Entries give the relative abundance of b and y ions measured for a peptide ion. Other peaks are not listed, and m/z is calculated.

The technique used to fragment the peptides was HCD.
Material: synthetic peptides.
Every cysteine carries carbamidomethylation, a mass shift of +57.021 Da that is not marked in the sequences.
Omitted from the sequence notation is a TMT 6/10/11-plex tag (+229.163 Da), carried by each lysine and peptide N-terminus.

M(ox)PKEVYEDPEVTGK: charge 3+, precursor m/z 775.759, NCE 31
376.276	4	y1
377.206	11	b1
416.262	1	b3 2+
430.258	12	y6 2+
433.297	15	y2
480.783	6	b4 2+
487.771	1	y7 2+
530.317	9	b5 2+
534.345	28	y3
611.849	7	b6 2+
633.413	14	y4
676.370	11	b7 2+
733.884	100	b8 2+
762.456	4	y5
782.410	1	b9 2+
846.931	8	b10 2+
859.509	89	y6
896.466	5	b11 2+
946.989	2	b12 2+
974.536	11	y7
975.035	14	y13 2+
1103.578	3	y8
1266.641	3	y9
1365.710	1	y10
1466.760	3	b8

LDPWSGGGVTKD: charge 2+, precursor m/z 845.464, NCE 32
343.254	16	b1
458.281	100	b2
491.303	4	y2
555.334	1	b3
592.350	8	y3
691.419	1	y4
741.413	4	b4
748.440	2	y5
778.945	7	b11 2+
805.462	4	y6
828.445	5	b5
862.483	7	y7
885.467	1	b6
942.488	1	b7
949.515	8	y8
999.510	1	b8
1098.578	1	b9
1135.594	2	y9
1232.647	32	y10
1347.674	4	y11

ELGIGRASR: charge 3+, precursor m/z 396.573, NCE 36
175.119	54	y1
245.148	2	y4 2+
262.151	8	y2
273.659	4	y5 2+
330.201	2	y6 2+
333.188	28	y3
358.712	9	y7 2+
359.213	46	b1
415.254	29	y8 2+
428.266	6	b6 2+
463.785	2	b7 2+
472.297	24	b2
507.301	10	b8 2+
529.318	100	b3
546.311	5	y5
716.416	7	y7

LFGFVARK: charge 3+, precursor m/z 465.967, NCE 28
266.692	3	y2 2+
302.211	6	y3 2+
343.254	17	b1
351.745	4	y4 2+
376.276	46	y1
425.279	2	y5 2+
453.790	12	y6 2+
490.323	10	b2
510.813	20	b7 2+
527.324	59	y7 2+
547.344	59	b3
603.414	3	y3
694.413	100	b4
702.482	1	y4
793.481	25	b5
864.518	9	b6
906.572	4	y6
1053.641	5	y7